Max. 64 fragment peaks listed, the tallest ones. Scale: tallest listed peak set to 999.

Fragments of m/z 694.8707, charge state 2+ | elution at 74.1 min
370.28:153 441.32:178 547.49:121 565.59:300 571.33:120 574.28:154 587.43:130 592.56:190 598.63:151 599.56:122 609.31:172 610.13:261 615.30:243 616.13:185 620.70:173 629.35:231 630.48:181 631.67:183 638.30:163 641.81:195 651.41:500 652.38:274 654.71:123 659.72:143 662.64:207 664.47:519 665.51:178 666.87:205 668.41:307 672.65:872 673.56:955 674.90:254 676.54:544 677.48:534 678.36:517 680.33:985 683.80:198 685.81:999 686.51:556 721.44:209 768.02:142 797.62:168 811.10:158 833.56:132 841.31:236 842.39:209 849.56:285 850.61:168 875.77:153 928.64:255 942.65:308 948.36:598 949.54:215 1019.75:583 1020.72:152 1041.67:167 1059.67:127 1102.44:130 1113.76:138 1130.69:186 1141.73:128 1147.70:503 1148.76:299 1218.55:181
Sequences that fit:
1. (+57.02)-IAQAVQEMWKK (0.55)
2. (+57.02)-LAQAVQEMWKK (0.30)
I/L variants: identical fragment masses.
Fragment annotation for the first candidate: 685.81 -> prec-H2O++, 948.36 -> y7, 1019.75 -> y8, 1147.70 -> y9, 668.41 -> b6, 1148.76 -> y9 M+1, 849.56 -> y6, 610.13 -> y10++, 928.64 -> b8, 949.54 -> y7 M+1, 721.44 -> y5, 592.56 -> y4, 1130.69 -> y9-NH3, 1218.55 -> y10, 441.32 -> b4, 797.62 -> b7, 850.61 -> y6 M+1, 370.28 -> b3, 1020.72 -> y8 M+1

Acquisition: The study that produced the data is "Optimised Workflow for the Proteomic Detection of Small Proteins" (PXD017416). The sample was obtained from Bacillus subtilis subsp. subtilis str. 168. Recorded for this sample: strain: 168 trp+; material: cells; extract: Lys-C digest; method: LTQ Orbitrap Elite, CID. How were the ions fragmented? By CID. Low-resolution MS/MS; allow 0.5 m/z on fragment masses.